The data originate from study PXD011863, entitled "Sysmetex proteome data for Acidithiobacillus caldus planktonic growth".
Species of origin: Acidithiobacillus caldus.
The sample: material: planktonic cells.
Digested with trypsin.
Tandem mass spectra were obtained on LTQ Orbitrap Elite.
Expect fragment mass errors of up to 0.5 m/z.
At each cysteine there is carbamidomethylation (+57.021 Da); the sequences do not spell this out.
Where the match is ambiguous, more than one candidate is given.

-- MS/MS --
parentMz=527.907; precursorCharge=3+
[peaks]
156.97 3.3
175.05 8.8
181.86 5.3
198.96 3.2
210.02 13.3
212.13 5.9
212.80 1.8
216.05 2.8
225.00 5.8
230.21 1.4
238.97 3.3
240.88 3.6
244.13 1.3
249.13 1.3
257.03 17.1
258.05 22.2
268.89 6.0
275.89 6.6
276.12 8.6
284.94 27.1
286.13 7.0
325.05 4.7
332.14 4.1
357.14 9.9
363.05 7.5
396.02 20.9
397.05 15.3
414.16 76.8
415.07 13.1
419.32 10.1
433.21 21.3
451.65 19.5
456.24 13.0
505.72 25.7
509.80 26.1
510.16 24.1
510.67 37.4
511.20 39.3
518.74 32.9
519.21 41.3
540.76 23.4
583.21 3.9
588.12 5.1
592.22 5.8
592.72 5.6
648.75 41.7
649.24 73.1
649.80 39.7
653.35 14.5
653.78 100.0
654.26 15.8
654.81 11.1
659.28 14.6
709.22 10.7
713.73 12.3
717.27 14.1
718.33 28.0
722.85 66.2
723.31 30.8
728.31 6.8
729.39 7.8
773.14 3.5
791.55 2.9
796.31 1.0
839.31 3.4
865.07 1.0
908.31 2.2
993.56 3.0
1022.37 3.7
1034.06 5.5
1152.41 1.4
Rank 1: HFGGSQGGHGASPQ[+0.9840]EK
Probability correct: 0.85
Lower-ranked matches: other 0.15
Modified residues: deamidation on Q14
Elemental formula: C66H96N22O24
Monoisotopic mass: 1580.6968 Da
Intensity explained: 46%
Labelled peaks:
276.12	y2
717.27	y7
456.24	y9²⁺
592.22	y12²⁺
414.16	y13³⁺
649.24	y14²⁺
722.85	y15²⁺
284.94	b2
728.31	b8
993.56	b11
540.76	b12²⁺
653.78	b14²⁺
718.33	b15²⁺
258.05	y2-H2O
653.35	b7-H2O
709.22	b15-H2O²⁺
257.03	a2
433.21	b9²⁺ or y14³⁺